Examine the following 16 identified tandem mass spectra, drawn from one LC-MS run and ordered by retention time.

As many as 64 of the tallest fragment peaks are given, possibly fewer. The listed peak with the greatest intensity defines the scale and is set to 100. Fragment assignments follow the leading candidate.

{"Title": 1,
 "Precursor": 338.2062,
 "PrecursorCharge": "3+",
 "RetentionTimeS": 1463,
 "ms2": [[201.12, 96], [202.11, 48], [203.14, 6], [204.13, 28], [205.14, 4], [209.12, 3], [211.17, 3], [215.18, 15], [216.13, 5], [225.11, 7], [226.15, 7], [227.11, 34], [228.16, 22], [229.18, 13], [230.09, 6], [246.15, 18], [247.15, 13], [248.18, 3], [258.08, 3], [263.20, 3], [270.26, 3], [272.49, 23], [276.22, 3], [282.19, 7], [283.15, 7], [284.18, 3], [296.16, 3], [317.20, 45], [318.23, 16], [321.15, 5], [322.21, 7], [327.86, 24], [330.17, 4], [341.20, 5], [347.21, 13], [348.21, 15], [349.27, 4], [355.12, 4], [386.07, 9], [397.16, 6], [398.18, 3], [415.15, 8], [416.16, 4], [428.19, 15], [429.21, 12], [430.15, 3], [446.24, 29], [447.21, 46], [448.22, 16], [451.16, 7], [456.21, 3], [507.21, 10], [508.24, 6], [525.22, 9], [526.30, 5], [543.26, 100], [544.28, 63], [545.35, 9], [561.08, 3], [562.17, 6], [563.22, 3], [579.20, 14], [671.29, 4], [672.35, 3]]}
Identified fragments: 204.13 (y2 +GK); 317.20 (y3 +L); 446.24 (y4 +E); 543.26 (y5 +P); 272.49 (y5++); 386.07 (y7++ +VK)
Candidate peptides:
1. EIVKPELGK | almost certain, 98%
Intensity explained: 25%
Residues the ladder does not order: E1-I2, V3-K4, G8-K9

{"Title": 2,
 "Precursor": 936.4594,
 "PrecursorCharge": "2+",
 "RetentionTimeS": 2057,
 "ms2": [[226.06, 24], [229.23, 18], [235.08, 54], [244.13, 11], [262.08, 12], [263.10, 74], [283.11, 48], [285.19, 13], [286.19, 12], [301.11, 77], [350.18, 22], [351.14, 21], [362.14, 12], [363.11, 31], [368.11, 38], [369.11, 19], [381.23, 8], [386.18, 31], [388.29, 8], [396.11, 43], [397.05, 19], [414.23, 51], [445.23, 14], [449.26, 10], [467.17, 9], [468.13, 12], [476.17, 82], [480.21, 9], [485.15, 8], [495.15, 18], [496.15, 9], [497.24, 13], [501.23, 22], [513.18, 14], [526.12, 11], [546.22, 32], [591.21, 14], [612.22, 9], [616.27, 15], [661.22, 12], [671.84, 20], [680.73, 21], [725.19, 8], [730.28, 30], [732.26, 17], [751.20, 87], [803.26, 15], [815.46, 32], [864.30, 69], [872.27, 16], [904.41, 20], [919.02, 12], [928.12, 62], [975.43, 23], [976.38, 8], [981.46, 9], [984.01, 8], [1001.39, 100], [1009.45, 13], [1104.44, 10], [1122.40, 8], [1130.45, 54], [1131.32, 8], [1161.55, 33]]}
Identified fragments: 388.29 (y4); 445.23 (y5 +G); 546.22 (y6 +T); 661.22 (y7 +D); 732.26 (y8 +A); 803.26 (y9 +A); 904.41 (y10 +T); 975.43 (y11 +A); 1104.44 (y12 +E); 1161.55 (y13 +G); 263.10 (b2 +VY); 362.14 (b3 +V); 1122.40 (b11-H2O); 235.08 (a2); 976.38 (y11 13C)
Candidate peptides:
1. VYVEGYGEATAADTGGAIK | almost certain, 99%
Intensity explained: 21%
Residues the ladder does not order: V1-Y2, E4-Y6, G16-K19

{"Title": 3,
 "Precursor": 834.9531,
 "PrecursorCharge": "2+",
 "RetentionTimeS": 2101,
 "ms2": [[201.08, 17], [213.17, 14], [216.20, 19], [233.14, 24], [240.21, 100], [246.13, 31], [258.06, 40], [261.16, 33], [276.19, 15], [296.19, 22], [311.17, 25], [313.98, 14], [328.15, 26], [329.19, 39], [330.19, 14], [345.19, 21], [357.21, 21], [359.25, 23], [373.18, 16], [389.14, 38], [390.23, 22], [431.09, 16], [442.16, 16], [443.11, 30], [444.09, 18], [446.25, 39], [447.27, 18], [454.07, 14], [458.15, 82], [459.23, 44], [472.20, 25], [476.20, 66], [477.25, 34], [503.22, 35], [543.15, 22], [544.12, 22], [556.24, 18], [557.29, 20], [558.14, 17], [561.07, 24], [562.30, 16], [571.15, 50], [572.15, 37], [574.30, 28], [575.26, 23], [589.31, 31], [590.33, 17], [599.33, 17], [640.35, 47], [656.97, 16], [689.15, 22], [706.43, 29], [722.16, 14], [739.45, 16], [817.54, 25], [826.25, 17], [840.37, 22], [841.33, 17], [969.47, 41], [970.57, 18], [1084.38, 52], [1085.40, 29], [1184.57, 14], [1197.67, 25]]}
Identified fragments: 503.22 (y4); 640.35 (y5 +H); 739.45 (y6 +V); 840.37 (y7 +T); 969.47 (y8 +E); 1084.38 (y9 +D); 1197.67 (y10 +I); 599.33 (y10++); 656.97 (y11++ +D); 706.43 (y12++ +V); 258.06 (b3 +GSI); 357.21 (b4 +V); 472.20 (b5 +D); 454.07 (b5-H2O); 329.19 (a4); 557.29 (a6); 970.57 (y8 13C); 1085.40 (y9 13C)
Candidate peptides:
1. GSIVDIDETVHSIRK | almost certain, 99%
Intensity explained: 29%
Residues the ladder does not order: G1-I3, S12-K15

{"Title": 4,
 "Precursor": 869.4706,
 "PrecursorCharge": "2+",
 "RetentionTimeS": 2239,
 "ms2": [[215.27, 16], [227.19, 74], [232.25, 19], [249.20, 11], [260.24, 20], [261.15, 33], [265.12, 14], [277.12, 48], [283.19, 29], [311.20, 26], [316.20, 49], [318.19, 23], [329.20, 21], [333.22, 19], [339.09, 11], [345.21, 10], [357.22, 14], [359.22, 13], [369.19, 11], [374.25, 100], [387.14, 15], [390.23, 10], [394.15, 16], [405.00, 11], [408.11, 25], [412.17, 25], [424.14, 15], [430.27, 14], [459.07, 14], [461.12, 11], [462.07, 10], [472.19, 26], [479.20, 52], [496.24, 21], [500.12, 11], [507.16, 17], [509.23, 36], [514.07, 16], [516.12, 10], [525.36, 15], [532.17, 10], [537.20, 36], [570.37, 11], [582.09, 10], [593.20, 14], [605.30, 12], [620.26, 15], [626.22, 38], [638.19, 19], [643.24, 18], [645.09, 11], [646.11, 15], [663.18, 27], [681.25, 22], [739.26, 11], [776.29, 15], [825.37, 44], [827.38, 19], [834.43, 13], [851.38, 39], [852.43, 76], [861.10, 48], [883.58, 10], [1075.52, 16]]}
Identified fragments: 260.24 (y2 +IK); 359.22 (y3 +V); 430.27 (y4 +A); 1075.52 (y11); 582.09 (y12++ +S); 374.25 (b4); 663.18 (b7 +MAS); 357.22 (b4-NH3)
Candidate peptides:
1. QGTSMASPHIAGAVAVIK | highly likely, 90%
Intensity explained: 14%
Residues the ladder does not order: Q1-S4, M5-A6, P8-V14, I17-K18

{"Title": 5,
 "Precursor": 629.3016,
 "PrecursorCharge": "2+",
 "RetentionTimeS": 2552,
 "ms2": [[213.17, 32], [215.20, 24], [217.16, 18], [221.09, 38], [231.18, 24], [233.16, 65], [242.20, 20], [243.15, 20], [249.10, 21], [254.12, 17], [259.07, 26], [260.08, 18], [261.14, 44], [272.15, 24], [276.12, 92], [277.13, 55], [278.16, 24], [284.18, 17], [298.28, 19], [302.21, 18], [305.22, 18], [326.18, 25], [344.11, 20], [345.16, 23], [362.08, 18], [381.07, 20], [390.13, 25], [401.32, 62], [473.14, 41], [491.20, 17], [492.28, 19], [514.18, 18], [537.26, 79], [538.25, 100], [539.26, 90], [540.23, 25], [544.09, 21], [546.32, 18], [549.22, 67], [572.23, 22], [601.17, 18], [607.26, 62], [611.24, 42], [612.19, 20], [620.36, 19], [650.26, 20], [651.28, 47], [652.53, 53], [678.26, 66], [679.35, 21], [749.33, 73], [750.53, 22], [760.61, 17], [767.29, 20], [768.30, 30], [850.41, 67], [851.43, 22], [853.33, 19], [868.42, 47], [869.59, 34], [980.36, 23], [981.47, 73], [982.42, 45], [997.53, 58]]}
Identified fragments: 345.16 (y3 +AVR); 492.28 (y4 +F); 549.22 (y5 +G); 678.26 (y6 +E); 749.33 (y7 +A); 850.41 (y8 +T); 997.53 (y9 +F); 261.14 (b2 +EM); 390.13 (b3-H2O); 491.20 (b4-H2O); 233.16 (a2); 620.36 (parent-H2O++); 679.35 (y6 13C); 750.53 (y7 13C); 851.43 (y8 13C)
Candidate peptides:
1. EMFTAEGFAVR | almost certain, 99%
Intensity explained: 27%
Residues the ladder does not order: E1-M2, A9-R11

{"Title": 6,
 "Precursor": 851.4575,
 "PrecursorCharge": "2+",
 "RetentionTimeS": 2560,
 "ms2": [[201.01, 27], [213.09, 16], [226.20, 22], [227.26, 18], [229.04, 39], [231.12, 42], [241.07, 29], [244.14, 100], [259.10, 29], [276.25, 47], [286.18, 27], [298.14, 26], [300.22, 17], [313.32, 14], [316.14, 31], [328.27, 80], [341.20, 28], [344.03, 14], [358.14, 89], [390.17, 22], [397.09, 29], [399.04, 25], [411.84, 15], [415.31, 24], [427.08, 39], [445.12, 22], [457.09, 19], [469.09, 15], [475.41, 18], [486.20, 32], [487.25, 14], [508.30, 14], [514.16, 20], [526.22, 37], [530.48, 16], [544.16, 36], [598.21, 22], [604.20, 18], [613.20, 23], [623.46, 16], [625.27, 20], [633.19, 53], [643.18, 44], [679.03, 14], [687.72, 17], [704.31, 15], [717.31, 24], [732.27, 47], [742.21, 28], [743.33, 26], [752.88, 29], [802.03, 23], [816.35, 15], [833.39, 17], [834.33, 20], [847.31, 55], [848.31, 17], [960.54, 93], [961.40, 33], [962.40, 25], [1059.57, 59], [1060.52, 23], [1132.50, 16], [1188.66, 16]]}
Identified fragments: 244.14 (y2 +PK); 358.14 (y3 +N); 486.20 (y4 +K); 633.19 (y5 +F); 732.27 (y6 +V); 847.31 (y7 +D); 960.54 (y8 +L); 1059.57 (y9 +V); 530.48 (y9++); 1188.66 (y10 +E); 623.46 (y11++ +G); 687.72 (y12++ +E); 802.03 (y14++ +VE); 328.27 (b3 +VVE); 457.09 (b4 +E); 514.16 (b5 +G); 643.18 (b6 +E); 742.21 (b7 +V); 469.09 (y4-NH3); 625.27 (b6-H2O); 300.22 (a3); 487.25 (y4 13C); 848.31 (y7 13C); 961.40 (y8 13C); 1060.52 (y9 13C)
Candidate peptides:
1. VVEEGEVLDVFKNPK | almost certain, 99%
Intensity explained: 50%
Residues the ladder does not order: V2-E3, P14-K15

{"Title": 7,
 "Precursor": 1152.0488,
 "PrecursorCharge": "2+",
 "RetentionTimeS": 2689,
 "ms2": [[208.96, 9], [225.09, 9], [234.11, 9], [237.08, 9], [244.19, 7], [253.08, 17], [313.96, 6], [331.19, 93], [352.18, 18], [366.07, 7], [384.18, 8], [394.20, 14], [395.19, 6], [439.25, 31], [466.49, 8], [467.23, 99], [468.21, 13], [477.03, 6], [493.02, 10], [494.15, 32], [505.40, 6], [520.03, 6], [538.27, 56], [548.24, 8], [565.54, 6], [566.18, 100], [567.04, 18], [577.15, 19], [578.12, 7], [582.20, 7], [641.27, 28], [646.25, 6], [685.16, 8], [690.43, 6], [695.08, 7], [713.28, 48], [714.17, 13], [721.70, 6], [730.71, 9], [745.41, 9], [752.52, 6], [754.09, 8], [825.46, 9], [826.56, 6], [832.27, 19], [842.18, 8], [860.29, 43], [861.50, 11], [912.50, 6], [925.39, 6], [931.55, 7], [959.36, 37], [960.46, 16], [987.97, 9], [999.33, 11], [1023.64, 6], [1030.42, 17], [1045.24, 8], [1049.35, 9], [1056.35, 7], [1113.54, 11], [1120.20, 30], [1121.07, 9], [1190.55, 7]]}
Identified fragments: 234.11 (y2 +SK); 331.19 (y3 +P); 494.15 (y4 +Y); 641.27 (y5 +M(ox)); 825.46 (y7 +AI); 912.50 (y8 +S); 999.33 (y9 +S); 1056.35 (y10 +G); 1113.54 (y11 +G); 467.23 (b4); 566.18 (b5 +V); 713.28 (b6 +F); 860.29 (b7 +F); 959.36 (b8 +V); 1030.42 (b9 +A); 1190.55 (b10 +C(cam)); 477.03 (y4-NH3); 842.18 (b7-H2O); 538.27 (a5); 832.27 (a7 or b16++); 468.21 (b4 13C); 567.04 (b5 13C); 714.17 (b6 13C); 826.56 (y7 13C); 960.46 (b8 13C)
Candidate peptides:
1. TIDHVFFVAC(cam)GGSSAIM(ox)YPSK | almost certain, 99%
Intensity explained: 65%
Residues the ladder does not order: T1-H4, A15-I16, S20-K21

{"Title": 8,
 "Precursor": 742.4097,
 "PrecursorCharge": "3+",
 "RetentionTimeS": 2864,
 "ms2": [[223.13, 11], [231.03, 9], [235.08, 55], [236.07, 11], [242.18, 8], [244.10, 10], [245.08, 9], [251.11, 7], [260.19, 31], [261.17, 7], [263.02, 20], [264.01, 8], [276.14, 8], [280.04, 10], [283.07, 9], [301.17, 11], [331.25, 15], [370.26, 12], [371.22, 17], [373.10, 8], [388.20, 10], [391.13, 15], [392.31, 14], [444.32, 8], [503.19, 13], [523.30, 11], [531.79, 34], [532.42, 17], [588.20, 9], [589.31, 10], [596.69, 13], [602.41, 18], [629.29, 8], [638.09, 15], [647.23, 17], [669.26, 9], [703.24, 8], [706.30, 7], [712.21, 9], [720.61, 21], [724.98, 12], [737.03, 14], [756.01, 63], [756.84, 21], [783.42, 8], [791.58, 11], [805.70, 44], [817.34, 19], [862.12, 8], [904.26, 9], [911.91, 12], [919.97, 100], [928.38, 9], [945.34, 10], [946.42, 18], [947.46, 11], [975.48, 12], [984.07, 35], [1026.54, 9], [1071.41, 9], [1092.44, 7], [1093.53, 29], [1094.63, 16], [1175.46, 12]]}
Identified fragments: 260.19 (y2 +LK); 388.20 (y3 +Q); 503.19 (y4 +D); 531.79 (b8++); 596.69 (b9++ +E); 647.23 (b10++ +T); 720.61 (b11++ +F); 756.01 (b12++ +A); 805.70 (b13++ +V); 862.12 (b14++ +L); 919.97 (b15++ +D); 242.18 (y2-H2O); 370.26 (y3-H2O); 371.22 (y3-NH3)
Candidate peptides:
1. RKRPFVYDETFAVLDQLK | almost certain, 99%
Intensity explained: 38%
Residues the ladder does not order: R1-D8, L17-K18

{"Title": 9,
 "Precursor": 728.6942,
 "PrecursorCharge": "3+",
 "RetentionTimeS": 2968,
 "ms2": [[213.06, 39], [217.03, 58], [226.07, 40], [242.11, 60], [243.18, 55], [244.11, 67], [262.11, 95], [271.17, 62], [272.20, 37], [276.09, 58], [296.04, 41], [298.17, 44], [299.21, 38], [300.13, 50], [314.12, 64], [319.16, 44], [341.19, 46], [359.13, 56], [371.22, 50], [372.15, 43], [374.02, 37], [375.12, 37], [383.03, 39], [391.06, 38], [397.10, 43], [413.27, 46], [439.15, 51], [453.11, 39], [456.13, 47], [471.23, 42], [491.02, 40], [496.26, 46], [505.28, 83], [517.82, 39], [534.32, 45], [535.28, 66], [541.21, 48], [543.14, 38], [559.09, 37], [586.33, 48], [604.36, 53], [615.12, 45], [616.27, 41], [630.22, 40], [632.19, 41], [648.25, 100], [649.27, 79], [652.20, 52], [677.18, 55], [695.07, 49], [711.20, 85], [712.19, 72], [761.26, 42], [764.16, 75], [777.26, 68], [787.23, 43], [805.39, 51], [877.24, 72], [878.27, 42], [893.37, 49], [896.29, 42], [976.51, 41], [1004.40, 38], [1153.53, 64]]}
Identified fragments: 319.16 (y3 +SGR); 534.32 (y5 +QS); 764.16 (y7 +DD); 877.24 (y8 +L); 976.51 (y9 +V); 648.25 (b6); 896.29 (b8 +FT); 505.28 (b9++ +L); 878.27 (y8 13C)
Candidate peptides:
1. KGSDPYFTLQAVLDDQSSGR | almost certain, 99%
Intensity explained: 17%
Residues the ladder does not order: K1-Y6, F7-T8, Q10-A11, Q16-S17, S18-R20

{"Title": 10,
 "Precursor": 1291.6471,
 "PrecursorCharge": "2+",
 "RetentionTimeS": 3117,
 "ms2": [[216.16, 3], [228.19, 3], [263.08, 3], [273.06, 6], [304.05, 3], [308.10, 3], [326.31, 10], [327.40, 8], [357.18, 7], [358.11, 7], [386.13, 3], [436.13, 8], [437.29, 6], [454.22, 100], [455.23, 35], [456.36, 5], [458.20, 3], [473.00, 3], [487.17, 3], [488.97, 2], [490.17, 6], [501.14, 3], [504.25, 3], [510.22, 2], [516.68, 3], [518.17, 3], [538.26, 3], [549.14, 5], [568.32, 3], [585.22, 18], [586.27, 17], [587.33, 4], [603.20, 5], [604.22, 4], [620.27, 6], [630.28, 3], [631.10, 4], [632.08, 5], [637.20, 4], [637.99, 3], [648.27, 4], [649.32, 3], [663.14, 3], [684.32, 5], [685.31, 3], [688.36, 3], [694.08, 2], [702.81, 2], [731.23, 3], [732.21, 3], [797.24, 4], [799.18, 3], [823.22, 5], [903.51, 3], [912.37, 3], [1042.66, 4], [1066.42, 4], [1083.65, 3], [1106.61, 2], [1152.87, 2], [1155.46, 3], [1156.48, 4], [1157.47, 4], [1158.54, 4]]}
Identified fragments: 357.18 (y3 +PIK); 454.22 (y4 +P); 585.22 (y5 +M); 684.32 (y6 +V); 1156.48 (y10); 263.08 (b2 +VY); 648.27 (b6); 568.32 (y5-NH3); 518.17 (b5-NH3); 630.28 (b6-H2O); 731.23 (b7-H2O); 732.21 (b7-NH3); 1066.42 (b10-NH3); 620.27 (a6); 455.23 (y4 13C)
Candidate peptides:
1. VYGTNLTGNYANSANMNLVMPPIK | highly likely, 90%
Intensity explained: 50%
Residues the ladder does not order: V1-Y2, G3-L6, T7-A14, N15-L18, P22-K24

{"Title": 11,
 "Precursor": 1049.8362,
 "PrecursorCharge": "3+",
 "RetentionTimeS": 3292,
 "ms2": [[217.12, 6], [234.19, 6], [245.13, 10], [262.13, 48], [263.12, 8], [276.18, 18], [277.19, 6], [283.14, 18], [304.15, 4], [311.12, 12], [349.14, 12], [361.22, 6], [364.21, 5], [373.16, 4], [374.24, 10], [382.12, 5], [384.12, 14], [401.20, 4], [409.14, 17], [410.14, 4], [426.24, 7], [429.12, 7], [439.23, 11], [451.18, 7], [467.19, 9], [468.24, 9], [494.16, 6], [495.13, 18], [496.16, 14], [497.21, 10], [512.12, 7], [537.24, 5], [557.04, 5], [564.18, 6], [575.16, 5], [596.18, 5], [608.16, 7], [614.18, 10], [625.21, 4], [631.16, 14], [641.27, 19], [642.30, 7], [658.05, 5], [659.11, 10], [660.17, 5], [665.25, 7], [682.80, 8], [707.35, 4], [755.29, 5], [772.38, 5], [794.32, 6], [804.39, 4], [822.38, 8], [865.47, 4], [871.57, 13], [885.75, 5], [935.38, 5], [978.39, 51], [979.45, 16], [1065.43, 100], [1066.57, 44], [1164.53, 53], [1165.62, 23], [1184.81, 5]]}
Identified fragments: 374.24 (y3 +NIK); 641.27 (y6 +PGI); 755.29 (y7 +N); 614.18 (y11++); 262.13 (b2 +FN); 409.14 (b3 +F); 537.24 (b4 +Q); 245.13 (b2-NH3); 978.39 (b8-H2O); 234.19 (a2); 410.14 (b3 13C); 642.30 (y6 13C); 979.45 (b8-H2O 13C)
Candidate peptides:
1. FNFQPM(ox)NTDEFINAVHDLNENPGINIK | highly likely, 90%
Intensity explained: 26%
Residues the ladder does not order: F1-N2, P5-H16, D17-E20, P22-I24, N25-K27

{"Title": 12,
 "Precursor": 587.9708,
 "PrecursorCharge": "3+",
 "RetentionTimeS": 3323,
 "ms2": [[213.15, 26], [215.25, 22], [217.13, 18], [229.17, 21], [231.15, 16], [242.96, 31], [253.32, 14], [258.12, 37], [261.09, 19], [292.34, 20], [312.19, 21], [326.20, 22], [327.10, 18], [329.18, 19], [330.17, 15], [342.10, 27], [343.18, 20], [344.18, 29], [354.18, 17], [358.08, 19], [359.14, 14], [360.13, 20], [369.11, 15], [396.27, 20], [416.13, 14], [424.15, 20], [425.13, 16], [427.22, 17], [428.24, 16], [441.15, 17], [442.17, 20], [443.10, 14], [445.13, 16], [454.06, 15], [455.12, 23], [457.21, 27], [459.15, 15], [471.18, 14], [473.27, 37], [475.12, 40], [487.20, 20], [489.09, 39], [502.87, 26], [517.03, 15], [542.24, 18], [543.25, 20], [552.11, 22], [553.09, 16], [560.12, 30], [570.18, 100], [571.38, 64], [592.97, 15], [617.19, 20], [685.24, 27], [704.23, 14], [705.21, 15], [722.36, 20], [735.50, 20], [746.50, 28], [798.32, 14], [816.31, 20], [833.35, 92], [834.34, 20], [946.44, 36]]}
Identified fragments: 617.19 (y5); 746.50 (y6 +E); 833.35 (y7 +S); 946.44 (y8 +L); 261.09 (b2 +EM); 360.13 (b3 +V); 473.27 (b4 +I); 816.31 (b7 +ETL); 258.12 (y2-H2O); 242.96 (b2-H2O); 342.10 (b3-H2O); 685.24 (b6-H2O); 834.34 (y7 13C)
Candidate peptides:
1. EMVIETLLSENNLEK | almost certain, 99%
Intensity explained: 27%
Residues the ladder does not order: E1-M2, E5-L7, N11-K15

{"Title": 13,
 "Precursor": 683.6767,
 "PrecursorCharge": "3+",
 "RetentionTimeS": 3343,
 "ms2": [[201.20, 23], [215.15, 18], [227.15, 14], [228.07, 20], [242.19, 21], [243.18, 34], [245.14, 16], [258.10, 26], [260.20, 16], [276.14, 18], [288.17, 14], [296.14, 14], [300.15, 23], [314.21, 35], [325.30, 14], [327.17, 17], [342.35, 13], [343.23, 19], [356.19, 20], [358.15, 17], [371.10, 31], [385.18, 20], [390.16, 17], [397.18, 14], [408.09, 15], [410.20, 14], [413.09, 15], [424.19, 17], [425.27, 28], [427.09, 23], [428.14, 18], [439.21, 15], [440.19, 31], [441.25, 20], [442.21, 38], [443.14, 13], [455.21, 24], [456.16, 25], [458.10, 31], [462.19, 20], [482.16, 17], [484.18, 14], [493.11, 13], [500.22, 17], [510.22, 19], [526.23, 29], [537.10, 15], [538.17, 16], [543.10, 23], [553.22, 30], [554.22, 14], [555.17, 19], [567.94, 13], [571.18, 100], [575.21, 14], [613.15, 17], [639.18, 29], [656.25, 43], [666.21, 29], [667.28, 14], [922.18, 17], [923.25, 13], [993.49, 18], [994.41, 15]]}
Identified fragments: 276.14 (y2 +EK); 462.19 (y3 +W); 575.21 (y4 +I); 993.49 (y8); 228.07 (b2 +IN); 356.19 (b3 +Q); 455.21 (b4 +V); 258.10 (y2-H2O)
Candidate peptides:
1. INQVVTWSQAAM(ox)EIWEK | highly likely, 90%
Intensity explained: 12%
Residues the ladder does not order: I1-N2, V5-Q9, A10-E13, E16-K17

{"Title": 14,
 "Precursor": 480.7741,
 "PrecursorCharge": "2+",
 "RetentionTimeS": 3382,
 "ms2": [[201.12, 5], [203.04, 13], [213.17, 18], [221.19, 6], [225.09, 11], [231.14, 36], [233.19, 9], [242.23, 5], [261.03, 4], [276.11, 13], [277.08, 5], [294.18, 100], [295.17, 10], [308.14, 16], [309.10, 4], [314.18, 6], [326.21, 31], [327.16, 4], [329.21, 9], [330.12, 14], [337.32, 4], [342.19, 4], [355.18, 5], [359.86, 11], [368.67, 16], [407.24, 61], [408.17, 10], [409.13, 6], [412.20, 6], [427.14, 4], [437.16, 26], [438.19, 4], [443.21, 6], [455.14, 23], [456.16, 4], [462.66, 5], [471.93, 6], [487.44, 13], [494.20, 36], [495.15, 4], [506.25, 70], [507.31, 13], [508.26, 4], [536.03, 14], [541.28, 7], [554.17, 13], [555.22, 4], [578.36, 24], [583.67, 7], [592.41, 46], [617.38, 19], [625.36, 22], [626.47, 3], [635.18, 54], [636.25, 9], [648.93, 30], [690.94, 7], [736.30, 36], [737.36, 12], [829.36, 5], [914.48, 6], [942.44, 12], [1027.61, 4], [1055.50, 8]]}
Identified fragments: 294.18 (y2 +FK); 407.24 (y3 +L); 506.25 (y4 +V); 635.18 (y5 +E); 736.30 (y6 +T); 368.67 (y6++); 225.09 (b2 +(pyro)-QI); 326.21 (b3 +T); 455.14 (b4 +E); 554.17 (b5 +V); 276.11 (y2-H2O); 617.38 (y5-H2O); 308.14 (b3-H2O); 437.16 (b4-H2O); 427.14 (a4); 408.17 (y3 13C); 456.16 (b4 13C); 507.31 (y4 13C); 555.22 (b5 13C); 636.25 (y5 13C); 737.36 (y6 13C)
Candidate peptides:
1. (pyro)-QITEVLFK | almost certain, 99%
Intensity explained: 54%
Residues the ladder does not order: Q1-I2, F7-K8

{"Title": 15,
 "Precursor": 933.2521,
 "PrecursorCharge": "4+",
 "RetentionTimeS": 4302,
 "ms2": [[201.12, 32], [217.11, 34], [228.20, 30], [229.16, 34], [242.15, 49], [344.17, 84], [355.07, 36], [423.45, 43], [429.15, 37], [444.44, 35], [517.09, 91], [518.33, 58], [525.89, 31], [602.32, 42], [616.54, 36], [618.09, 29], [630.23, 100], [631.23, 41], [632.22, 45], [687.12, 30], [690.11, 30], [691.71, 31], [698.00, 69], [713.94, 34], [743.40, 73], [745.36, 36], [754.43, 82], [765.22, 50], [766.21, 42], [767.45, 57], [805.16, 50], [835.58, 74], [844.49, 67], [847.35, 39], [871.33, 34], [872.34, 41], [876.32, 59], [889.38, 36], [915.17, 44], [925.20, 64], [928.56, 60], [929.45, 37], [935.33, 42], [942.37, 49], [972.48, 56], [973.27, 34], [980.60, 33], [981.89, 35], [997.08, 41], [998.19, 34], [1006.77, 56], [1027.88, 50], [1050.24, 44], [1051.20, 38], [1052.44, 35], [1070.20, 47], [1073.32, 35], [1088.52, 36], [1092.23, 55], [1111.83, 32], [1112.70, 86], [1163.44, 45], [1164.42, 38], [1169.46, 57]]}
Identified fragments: 517.09 (y5); 630.23 (y6 +I); 743.40 (y7 +I); 871.33 (y8 +Q); 972.48 (y9 +T); 1070.20 (y19++); 765.22 (b7); 935.33 (b9 +GL); 525.89 (b10++ +D); 1163.44 (b11 +L); 631.23 (y6 13C); 1164.42 (b11 13C)
Candidate peptides:
1. LDDIGHNGLDLISEVKQIFDIHGLDTQIIAASIR | almost certain, 99%
Intensity explained: 22%
Residues the ladder does not order: L1-N7, G8-L9, I12-V15, K16-D25, A30-R34

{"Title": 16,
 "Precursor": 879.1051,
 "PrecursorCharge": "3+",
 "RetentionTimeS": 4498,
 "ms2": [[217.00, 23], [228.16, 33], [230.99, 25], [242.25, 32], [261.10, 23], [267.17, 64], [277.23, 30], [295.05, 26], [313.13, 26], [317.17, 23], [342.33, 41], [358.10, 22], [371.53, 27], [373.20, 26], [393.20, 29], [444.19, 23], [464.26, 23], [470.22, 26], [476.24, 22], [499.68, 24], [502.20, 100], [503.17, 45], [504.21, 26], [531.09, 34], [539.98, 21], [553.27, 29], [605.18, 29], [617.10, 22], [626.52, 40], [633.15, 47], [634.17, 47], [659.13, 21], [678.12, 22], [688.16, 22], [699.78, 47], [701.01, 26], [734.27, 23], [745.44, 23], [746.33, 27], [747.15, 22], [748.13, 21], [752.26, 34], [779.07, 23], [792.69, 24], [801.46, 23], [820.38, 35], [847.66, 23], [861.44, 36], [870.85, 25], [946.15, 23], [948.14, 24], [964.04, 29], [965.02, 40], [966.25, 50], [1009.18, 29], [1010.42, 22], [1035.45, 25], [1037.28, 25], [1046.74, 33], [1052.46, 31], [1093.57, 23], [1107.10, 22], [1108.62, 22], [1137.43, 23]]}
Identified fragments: 502.20 (y4); 633.15 (y5 +M); 317.17 (y5++); 746.33 (y6 +L); 1035.45 (y9 +ASM); 1137.43 (b10); 626.52 (b12++ +GG); 699.78 (b13++ +F); 870.85 (b17-H2O++); 1107.10 (b21-H2O++)
Candidate peptides:
1. QFLNYTLTGVGGFMAASMLMPMVR | highly likely, 90%
Intensity explained: 20%
Residues the ladder does not order: Q1-V10, M14-A15, A16-M18, P21-R24

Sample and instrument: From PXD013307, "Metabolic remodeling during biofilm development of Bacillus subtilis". The biological source of the sample is Bacillus subtilis subsp. subtilis NCIB 3610 = ATCC 6051 = DSM 10. Sample details: strain: NCIB 3610; material: pellicle biofilm cells; time: 32 h. The sample was digested using trypsin. Peptide fragmentation: HCD. MS2 resolution: low (0.5 m/z tolerance).